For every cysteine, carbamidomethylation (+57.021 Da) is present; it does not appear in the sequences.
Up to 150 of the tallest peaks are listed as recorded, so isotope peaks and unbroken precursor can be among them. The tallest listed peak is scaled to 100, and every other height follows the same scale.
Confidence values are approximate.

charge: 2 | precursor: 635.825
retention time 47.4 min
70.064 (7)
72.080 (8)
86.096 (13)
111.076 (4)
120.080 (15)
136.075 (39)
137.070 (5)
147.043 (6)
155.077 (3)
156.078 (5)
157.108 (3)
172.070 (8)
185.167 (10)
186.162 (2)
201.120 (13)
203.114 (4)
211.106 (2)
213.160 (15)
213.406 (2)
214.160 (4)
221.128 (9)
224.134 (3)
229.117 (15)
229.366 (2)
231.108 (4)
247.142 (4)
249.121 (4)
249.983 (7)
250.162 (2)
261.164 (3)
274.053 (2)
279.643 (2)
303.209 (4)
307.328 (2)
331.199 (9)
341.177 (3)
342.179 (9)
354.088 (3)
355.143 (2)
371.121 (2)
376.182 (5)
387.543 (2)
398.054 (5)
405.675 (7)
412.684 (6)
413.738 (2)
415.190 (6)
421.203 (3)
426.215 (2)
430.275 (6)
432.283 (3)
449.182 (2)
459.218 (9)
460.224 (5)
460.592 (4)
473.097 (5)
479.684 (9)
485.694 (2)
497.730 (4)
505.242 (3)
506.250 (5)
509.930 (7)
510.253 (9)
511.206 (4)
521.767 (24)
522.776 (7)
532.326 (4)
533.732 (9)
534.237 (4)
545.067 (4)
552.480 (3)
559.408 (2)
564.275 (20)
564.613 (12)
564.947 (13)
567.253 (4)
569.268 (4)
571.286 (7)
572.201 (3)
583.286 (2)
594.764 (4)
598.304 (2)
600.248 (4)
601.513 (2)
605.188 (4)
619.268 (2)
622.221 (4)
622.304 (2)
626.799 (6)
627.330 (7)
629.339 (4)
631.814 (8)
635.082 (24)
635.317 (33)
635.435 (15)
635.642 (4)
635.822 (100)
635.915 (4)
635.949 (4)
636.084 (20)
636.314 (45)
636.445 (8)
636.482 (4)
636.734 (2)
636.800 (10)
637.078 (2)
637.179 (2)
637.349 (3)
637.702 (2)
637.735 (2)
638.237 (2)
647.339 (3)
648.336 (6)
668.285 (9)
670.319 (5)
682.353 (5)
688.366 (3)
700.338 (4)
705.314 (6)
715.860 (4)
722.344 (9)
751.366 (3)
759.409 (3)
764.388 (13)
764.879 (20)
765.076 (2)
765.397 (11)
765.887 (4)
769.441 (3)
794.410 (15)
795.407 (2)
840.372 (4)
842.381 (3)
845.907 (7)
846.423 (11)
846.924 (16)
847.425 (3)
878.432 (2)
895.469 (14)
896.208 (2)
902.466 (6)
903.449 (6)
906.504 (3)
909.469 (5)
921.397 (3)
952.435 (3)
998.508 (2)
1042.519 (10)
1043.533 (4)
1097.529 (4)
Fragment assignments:
303.209 → y2 +KR
532.326 → y4 +TQ
647.339 → y5 +D
794.410 → y6 +F
895.469 → y7 +T
1042.519 → y8 +F
521.767 → y8^2
229.117 → b2 +EV
376.182 → b3 +F
840.372 → b7
157.108 → y1-H2O
629.339 → y5-H2O
878.432 → y7-NH3
211.106 → b2-H2O
459.218 → b4-H2O
201.120 → a2
635.822 → precursor^2
72.080 → immonium V
120.080 → immonium F
460.224 → b4-H2O 13C
795.407 → y6 13C
Likeliest peptide: EVFTFDTQKR
Match probability: 99%
Formula: C57H87N15O18
Monoisotopic mass: 1269.6354 Da
Bonds covered: 7 of 9
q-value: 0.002
Protein: PGF-CTERM sorting domain-containing protein (HFX_2459, I3R7D4)
Location: 291-300
Measured neutral mass: 1269.635 Da
Peptide ends: one end was not made by the enzyme

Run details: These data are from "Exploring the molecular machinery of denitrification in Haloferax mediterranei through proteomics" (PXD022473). The sample under study is from Haloferax mediterranei ATCC 33500. Experimental condition: strain: R-4 (ATCC 33500); material: membrane fraction (detergent micelles); genotype: wild type; treatment: anaerobic with 50 mM nitrate (denitrifying); time: 6 days anaerobic incubation; medium: 20% salt water with 0.5% yeast extract; extract: Triton X-100 solubilised membrane proteins; method: reversed-phase peptide LC, positive ESI QTOF, Auto MS/MS. Peptides were generated by digestion with trypsin. The spectra were recorded with CID fragmentation.